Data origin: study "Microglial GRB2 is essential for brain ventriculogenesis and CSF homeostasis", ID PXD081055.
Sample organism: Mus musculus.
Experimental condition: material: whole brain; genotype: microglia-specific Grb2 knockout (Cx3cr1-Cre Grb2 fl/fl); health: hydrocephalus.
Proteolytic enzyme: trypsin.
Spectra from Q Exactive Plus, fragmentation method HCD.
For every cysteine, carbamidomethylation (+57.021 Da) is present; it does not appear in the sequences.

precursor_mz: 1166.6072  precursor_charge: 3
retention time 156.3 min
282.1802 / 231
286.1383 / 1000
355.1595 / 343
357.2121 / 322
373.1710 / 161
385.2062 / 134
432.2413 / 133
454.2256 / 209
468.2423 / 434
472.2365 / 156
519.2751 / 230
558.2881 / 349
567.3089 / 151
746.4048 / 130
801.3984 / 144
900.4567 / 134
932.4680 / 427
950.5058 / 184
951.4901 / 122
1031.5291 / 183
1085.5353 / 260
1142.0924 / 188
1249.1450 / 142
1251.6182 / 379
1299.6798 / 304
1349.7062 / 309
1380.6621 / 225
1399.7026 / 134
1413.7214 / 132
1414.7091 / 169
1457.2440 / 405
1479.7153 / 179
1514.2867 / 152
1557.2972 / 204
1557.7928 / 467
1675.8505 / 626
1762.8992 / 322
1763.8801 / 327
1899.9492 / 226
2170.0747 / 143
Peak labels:
432.2413 y4+
519.2751 y5+
746.4048 y7+
932.4680 y9+
1031.5291 y10+
1251.6182 y12+
1380.6621 y13+
1479.7153 y14+
1675.8505 y16+
1762.8992 y17+
1899.9492 y18+
2170.0747 y21+
1085.5353 y21++
1142.0924 y22++
1249.1450 y24++
1299.6798 y25++
1413.7214 y27++
1457.2440 y28++
1557.2972 y30++
286.1383 b3+
385.2062 b4+
472.2365 b5+
801.3984 b8+
900.4567 b9+
357.2121 y3-H2O+
454.2256 b5-H2O+
567.3089 b6-H2O+
951.4901 b19-H2O++
373.1710 int. ADVS
1557.7928 y30++ iso1
Rank 1: VADVSISEVTTLLGNVHSPVVEGYVGENISGEVK - confident
PTMs: none
Chemical formula: C153H249N39O54
Monoisotopic mass: 3496.7937 Da
Cleavages seen: 21 of 33
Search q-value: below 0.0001
Protein: Microtubule-associated protein 2 (Map2, P20357)
Position in protein: 378-411
Protein's organism: Mus musculus
Residues the ladder does not order: V1-D3, T11-L12, G14-V16, P19-V20, G23-Y24, G26-E27, N28-I29, G31-K34